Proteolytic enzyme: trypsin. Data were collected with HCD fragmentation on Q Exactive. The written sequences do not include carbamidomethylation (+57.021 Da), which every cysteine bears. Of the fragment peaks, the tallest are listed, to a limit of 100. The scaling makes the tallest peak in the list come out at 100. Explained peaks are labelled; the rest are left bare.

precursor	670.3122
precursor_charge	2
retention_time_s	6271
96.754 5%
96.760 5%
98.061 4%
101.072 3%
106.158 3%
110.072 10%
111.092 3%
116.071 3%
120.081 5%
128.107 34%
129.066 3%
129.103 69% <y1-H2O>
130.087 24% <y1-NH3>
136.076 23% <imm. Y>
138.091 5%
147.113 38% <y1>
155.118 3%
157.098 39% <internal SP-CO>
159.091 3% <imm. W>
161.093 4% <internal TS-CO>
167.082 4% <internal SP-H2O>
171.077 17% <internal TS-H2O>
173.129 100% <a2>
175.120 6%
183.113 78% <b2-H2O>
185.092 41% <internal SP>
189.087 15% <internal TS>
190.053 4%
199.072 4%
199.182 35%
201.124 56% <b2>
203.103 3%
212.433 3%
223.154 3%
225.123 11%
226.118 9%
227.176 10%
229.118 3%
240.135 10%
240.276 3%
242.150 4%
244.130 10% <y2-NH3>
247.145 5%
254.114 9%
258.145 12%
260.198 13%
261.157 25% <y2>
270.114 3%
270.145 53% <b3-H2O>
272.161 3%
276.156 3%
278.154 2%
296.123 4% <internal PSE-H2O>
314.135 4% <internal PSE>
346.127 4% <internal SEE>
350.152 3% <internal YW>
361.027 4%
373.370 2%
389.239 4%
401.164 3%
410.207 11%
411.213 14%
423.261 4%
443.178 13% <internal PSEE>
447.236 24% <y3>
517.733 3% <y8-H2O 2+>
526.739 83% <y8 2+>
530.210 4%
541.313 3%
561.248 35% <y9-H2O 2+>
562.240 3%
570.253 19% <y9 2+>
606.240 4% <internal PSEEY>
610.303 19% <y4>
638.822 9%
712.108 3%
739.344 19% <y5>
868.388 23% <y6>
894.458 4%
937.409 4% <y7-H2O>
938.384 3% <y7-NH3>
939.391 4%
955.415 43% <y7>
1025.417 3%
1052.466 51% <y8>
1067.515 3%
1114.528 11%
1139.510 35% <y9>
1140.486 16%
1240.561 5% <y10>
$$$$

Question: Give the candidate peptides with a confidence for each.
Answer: VTSPSEEYWNK [very strong, 99%]

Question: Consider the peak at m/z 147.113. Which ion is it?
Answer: The peak at m/z 147.113 comes from y1, that is, the last residue (K), charge 1+.

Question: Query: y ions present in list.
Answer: y1, y2, y3, y4, y5, y6, y7, y8, y9 and y10.

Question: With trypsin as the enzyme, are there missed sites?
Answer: It has none.